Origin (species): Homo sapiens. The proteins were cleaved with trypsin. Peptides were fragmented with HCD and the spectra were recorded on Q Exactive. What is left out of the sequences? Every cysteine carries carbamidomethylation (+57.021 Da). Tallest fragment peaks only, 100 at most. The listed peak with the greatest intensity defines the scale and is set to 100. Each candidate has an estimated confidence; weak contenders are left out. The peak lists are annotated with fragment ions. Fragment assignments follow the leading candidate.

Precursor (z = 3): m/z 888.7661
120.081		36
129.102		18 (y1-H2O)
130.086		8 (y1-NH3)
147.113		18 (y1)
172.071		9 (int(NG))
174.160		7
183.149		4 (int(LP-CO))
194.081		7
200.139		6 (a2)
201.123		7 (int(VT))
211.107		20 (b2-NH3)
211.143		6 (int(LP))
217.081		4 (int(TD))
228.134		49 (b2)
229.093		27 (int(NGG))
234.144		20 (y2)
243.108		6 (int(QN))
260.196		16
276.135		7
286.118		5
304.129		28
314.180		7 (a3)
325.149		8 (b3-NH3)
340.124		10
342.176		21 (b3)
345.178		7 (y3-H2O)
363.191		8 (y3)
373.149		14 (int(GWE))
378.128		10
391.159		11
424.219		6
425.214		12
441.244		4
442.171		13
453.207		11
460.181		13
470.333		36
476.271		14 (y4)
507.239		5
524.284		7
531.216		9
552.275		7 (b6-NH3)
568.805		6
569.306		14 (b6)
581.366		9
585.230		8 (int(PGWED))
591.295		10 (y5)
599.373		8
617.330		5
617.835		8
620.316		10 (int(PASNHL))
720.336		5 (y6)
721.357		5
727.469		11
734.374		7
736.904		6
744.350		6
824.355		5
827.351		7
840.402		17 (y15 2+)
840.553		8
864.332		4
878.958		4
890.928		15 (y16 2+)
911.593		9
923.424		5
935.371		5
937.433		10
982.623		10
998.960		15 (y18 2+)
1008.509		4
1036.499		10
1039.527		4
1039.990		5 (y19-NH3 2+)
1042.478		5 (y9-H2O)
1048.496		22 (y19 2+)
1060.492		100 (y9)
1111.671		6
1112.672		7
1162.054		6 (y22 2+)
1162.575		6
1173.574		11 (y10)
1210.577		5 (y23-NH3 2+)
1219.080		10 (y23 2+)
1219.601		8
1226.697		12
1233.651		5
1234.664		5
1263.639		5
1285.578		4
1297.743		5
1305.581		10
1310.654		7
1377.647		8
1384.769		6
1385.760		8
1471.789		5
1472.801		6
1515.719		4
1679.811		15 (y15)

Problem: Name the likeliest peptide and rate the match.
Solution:
1. VQNGGIVTDTPASNHLPGWEDIESK - high, 99%